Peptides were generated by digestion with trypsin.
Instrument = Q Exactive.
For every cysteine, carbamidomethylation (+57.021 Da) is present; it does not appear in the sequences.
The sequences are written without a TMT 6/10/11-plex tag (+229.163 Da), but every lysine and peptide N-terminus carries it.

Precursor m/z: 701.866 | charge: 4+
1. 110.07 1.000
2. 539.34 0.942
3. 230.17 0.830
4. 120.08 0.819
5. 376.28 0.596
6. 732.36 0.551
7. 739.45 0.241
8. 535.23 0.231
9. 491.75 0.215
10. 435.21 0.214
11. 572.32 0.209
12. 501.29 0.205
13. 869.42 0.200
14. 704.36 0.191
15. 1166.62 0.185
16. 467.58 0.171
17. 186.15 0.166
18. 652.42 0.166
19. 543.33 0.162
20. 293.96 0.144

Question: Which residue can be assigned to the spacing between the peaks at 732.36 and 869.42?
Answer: It works out to 137.06, which fits histidine (H) (residue mass 137.06).

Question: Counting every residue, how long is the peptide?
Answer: Its length is 21 residues.

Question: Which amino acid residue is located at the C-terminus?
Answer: K, lysine.

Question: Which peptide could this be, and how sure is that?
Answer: GVDACHLLAPHNADFAFSLYK (99%)

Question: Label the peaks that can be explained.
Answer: 110.07 is H immonium | 120.08 is F immonium | 230.17 is cleaved tag | 376.28 is y1 | 435.21 is b6(2+) | 467.58 is b11(3+) | 491.75 is b7(2+) | 501.29 is b3 | 535.23 is int. PHNAD | 539.34 is y2 | 572.32 is b4 | 652.42 is y3 | 704.36 is a5 | 732.36 is b5 | 739.45 is y4 | 869.42 is b6 | 1166.62 is b9

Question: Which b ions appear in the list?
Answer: b3, b4, b5, b6, b7, b9 and b11.